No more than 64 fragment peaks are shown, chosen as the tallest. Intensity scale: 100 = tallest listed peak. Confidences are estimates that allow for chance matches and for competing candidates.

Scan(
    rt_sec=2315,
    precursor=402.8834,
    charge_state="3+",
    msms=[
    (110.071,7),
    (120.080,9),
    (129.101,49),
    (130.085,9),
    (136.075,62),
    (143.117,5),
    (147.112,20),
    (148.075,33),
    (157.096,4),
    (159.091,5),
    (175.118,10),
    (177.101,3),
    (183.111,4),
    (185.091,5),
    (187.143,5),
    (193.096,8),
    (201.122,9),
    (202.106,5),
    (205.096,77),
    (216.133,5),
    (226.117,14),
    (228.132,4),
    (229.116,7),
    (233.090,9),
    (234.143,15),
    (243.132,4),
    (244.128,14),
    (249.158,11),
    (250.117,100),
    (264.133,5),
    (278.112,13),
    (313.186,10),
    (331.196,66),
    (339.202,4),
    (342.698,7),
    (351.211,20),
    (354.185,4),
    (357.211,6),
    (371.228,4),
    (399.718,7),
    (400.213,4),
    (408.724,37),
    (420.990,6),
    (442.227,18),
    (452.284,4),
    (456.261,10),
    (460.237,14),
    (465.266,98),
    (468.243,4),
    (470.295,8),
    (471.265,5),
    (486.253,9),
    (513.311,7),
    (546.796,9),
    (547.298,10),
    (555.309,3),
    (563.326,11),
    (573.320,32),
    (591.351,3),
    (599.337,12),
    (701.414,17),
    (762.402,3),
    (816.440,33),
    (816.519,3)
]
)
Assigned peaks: 250.12 is a2; 465.27 is y8^2; 331.20 is y3; 136.08 is Y immonium; 129.10 is y1-H2O; 408.72 is y7^2; 816.44 is y7; 573.32 is y5; 351.21 is y6^2; 147.11 is y1; 442.23 is y4-H2O; 701.41 is y6; 234.14 is y2; 460.24 is y4; 244.13 is int(DK); 278.11 is b2; 456.26 is y8-H2O^2; 547.30 is y9^2 M+1; 313.19 is y3-H2O; 486.25 is int(DKLE); 201.12 is int(LD-CO); 130.09 is y1-NH3; 546.80 is y9^2; 470.30 is int(LDKL); 342.70 is y6-NH3^2; 399.72 is y7-H2O^2; 229.12 is int(LD); 357.21 is int(LDK); 185.09 is int(PS); 216.13 is y2-H2O; 157.10 is y3-H2O^2; 371.23 is int(KLE); 400.21 is y7-NH3^2; 243.13 is int(LE); 555.31 is y5-H2O
Assignment: [+57.0215]-GYLDKLEPSK
Reliability: 85%
Could also be: other (confidence 15%)
Elemental formula: C54H87N13O18
Calculated mass: 1205.6292 Da
Precursor error: -0.7 ppm
Matched intensity: 72%
Bond coverage: 9 of 9
Source protein: ATP synthase F(1) complex subunit alpha, mitochondrial (ATP5F1A, P25705)
Protein positions: 494-503
Protein's organism: Homo sapiens

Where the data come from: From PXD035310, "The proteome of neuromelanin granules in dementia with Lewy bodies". Sample source (organism): Homo sapiens. Proteolysis: trypsin. How were the spectra acquired? On Orbitrap Fusion Lumos, using HCD.